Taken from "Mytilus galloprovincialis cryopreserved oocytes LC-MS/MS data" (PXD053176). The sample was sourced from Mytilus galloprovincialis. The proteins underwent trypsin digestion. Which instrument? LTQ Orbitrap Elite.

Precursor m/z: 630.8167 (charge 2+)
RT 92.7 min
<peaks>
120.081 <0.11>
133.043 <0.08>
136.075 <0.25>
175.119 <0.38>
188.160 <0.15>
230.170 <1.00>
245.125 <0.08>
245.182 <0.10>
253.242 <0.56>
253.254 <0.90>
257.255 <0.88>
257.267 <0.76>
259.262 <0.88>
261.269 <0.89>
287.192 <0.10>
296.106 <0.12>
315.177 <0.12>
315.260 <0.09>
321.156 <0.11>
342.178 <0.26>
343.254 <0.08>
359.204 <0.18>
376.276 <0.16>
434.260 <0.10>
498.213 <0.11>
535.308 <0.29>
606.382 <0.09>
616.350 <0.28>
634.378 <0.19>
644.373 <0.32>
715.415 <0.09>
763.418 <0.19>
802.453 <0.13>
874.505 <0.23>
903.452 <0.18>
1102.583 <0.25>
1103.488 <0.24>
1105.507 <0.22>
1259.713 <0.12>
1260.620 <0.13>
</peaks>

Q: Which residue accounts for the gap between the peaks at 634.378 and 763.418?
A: Spacing 129.040 -> glutamate (E), residue mass 129.043.

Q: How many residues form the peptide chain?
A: A total of 8 residues.

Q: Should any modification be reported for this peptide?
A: Yes, namely a TMT 6/10/11-plex tag on the N-terminus and carbamidomethylation on C6.

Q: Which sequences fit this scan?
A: (+229.16)-GFTVEC(+57.02)YR
Match probability: 99%

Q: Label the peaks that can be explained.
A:
* 120.08 = F immonium
* 133.04 = C(cam) immonium
* 136.08 = Y immonium
* 175.12 = y1
* 230.17 = tag ion
* 287.19 = b1
* 321.16 = y2-NH3
* 434.26 = b2
* 498.21 = y3
* 535.31 = b3
* 606.38 = a4
* 634.38 = b4
* 763.42 = b5
* 1260.62 = prec

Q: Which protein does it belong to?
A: UDP-N-acetylglucosamine transferase subunit ALG13 (MGAL_10B080013, A0A8B6HB16), residues 44 to 51.

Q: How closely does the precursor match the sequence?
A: That is an error of +1.3 ppm, since the calculated m/z is 630.8159.